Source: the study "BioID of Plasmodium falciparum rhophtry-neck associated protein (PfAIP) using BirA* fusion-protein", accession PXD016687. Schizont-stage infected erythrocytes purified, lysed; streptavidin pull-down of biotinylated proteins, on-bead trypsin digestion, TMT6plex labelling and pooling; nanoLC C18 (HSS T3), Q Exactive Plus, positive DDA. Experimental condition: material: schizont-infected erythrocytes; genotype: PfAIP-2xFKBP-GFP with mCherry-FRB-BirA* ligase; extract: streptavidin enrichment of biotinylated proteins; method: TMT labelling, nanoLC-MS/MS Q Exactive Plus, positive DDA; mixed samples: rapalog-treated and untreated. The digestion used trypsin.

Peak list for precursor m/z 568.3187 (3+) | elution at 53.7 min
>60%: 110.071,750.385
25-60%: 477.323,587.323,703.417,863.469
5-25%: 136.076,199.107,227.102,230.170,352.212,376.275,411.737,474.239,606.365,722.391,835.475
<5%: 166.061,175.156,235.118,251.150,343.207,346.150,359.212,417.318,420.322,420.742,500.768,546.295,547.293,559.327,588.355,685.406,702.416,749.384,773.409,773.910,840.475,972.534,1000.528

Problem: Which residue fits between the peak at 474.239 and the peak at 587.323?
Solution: The difference is 113.084, which corresponds to leucine or isoleucine (L/I), residue mass 113.084.

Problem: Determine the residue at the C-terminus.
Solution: Lysine (K)

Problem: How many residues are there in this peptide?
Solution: Its length is 10 residues.

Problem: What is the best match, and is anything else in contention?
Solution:
1. (tmt)-EDIYIHPETK(tmt) (99%)

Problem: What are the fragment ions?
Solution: 110.071 immonium H; 136.076 immonium Y; 199.107 int PE-CO; 227.102 int PE; 230.170 intact tag; 235.118 int HP; 251.150 int IH; 343.207 y4-H2O++; 352.212 y4++; 359.212 b1; 376.275 y1; 411.737 y5-H2O++; 420.742 y5++; 474.239 b2; 477.323 y2; 500.768 b6++; 559.327 a3; 587.323 b3; 588.355 y3-H2O; 606.365 y3; 685.406 y4-H2O; 703.417 y4; 722.391 a4; 750.385 b4; 835.475 a5; 840.475 y5; 863.469 b5; 972.534 a6; 1000.528 b6